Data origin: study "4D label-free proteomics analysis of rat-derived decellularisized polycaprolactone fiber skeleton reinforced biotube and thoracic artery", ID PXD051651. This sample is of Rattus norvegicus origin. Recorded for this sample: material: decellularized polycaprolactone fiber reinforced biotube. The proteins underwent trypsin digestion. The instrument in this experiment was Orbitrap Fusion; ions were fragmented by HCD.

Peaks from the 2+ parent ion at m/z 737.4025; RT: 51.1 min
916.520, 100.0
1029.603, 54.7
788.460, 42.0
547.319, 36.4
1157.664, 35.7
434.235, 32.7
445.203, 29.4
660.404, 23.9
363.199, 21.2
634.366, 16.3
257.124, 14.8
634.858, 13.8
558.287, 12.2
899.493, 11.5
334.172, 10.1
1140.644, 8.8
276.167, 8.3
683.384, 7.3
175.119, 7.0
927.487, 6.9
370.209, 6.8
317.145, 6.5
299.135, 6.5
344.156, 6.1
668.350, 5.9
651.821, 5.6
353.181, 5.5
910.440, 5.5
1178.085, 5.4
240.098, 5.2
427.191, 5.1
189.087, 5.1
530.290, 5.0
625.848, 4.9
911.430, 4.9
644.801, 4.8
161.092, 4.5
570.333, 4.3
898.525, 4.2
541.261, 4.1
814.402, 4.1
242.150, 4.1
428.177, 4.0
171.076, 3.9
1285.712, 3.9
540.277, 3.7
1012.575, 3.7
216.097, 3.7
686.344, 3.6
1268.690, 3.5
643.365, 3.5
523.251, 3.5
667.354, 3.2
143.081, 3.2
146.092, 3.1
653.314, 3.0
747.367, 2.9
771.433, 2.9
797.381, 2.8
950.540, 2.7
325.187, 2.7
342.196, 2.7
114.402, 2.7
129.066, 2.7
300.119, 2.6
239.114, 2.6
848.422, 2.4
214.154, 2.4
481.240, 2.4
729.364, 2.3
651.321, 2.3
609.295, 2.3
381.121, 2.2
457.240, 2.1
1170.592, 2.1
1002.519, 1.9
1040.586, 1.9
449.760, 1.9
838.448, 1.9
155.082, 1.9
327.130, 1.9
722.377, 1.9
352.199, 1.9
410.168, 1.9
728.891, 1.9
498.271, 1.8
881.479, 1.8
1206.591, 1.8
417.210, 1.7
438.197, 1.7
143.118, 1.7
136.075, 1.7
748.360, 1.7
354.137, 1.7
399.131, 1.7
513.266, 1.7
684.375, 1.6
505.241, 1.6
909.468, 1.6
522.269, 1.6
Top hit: TSQQIQQILASTR (very strong)
Mods: none
Chemical formula: C61H108N20O22
Mass error: -2.9 ppm
Intensity explained: 75%
Cleavages seen: 11 of 12
Neutral mass: 1472.790 Da
Specificity: one end was not made by the enzyme
Order taken from the database: T1-S2
Peaks accounted for:
- a2, 161.09
- b2-H2O, 171.08
- y1, 175.12
- b2, 189.09
- QI-CO internal, 214.15
- SQ internal, 216.10
- QI internal, 242.15
- QQ internal, 257.12
- y2, 276.17
- b3-H2O, 299.14
- b3-NH3, 300.12
- b3, 317.15
- SQQ internal, 344.16
- y3, 363.20
- QQI internal, 370.21
- y4-NH3, 417.21
- b4-H2O, 427.19
- b4-NH3, 428.18
- y4, 434.24
- b4, 445.20
- y8-H2O 2+, 449.76
- SQQI internal, 457.24
- y5-NH3, 530.29
- b5-H2O, 540.28
- b5-NH3, 541.26
- y5, 547.32
- b5, 558.29
- y10-H2O 2+, 570.33
- y11 2+, 643.37
- y6, 660.40
- b6, 686.34
- precursor-NH3 2+, 728.89
- y7-NH3, 771.43
- y7, 788.46
- b7-NH3, 797.38
- b7, 814.40
- y8-NH3, 899.49
- y8, 916.52
- b8, 927.49
- y9-NH3, 1012.58
- y9, 1029.60
- y10-NH3, 1140.64
- y10, 1157.66
- y11-NH3, 1268.69
- y11, 1285.71